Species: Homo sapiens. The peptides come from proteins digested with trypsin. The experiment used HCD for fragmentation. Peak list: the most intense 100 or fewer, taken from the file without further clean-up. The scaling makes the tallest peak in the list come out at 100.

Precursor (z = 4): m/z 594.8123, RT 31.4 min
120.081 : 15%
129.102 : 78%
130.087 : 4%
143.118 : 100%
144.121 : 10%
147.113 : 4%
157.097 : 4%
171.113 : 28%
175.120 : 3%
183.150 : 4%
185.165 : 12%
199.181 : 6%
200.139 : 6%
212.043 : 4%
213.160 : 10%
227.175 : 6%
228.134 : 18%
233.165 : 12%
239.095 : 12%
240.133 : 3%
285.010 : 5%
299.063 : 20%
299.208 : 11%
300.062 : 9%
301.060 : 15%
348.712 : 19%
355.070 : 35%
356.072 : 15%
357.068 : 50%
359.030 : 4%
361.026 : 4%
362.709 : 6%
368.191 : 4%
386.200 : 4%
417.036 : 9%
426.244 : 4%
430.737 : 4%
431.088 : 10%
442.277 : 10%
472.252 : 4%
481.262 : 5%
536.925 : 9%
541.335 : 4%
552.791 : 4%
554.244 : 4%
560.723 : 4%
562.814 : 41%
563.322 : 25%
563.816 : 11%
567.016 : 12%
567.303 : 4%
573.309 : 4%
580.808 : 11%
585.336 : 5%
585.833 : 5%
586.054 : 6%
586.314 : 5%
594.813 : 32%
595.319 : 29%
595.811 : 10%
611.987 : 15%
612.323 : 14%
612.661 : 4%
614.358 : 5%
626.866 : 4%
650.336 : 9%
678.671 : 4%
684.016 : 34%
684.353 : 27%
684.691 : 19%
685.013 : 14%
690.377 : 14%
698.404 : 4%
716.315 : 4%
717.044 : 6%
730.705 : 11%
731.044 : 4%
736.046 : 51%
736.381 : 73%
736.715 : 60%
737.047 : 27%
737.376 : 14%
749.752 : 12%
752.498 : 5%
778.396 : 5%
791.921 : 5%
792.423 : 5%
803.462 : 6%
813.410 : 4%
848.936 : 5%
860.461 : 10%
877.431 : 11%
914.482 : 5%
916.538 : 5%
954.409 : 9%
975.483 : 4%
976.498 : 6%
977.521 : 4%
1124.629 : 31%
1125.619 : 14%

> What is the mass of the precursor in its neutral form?
Using (m/z − 1.00728) × 4, the mass is 2375.220 Da.

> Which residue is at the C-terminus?
It is lysine (K).

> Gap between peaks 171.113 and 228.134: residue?
The match is glycine (G): gap 57.021, residue mass 57.021.

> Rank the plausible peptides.
#1 GLGVTDHNGMAAKPLGC[Carbamidomethyl]RPPISK: 99%

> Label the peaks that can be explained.
129.102 → y1-H2O
130.087 → y1-NH3
143.118 → a2
144.121 → a2 isotope
147.113 → y1
171.113 → b2
200.139 → a3
228.134 → b3
541.335 → y5
554.244 → b12-NH3²⁺
562.814 → y10²⁺
594.813 → prec⁴⁺
611.987 → y17³⁺
612.323 → y17³⁺ isotope
612.661 → y17³⁺ 2nd isotope
626.866 → y11²⁺
650.336 → y18³⁺
684.016 → y19³⁺
684.353 → y19³⁺ isotope
684.691 → y19³⁺ 2nd isotope
717.044 → y20³⁺
736.046 → y21³⁺
736.381 → y21³⁺ isotope
736.715 → y21³⁺ 2nd isotope
737.047 → y21³⁺ 3rd isotope
791.921 → y15²⁺
792.423 → y15²⁺ isotope
848.936 → y16²⁺
914.482 → y8
1124.629 → y10

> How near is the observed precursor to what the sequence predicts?
Expected m/z 594.8123; deviation 0.0 ppm.

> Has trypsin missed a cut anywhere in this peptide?
There are none.

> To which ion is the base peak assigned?
That peak, m/z 143.118, is a2: the first 2 residues (GL), charge 1+, minus CO.

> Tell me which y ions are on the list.
y1, y5, y8, y10, y11, y15, y16, y17, y18, y19, y20 and y21.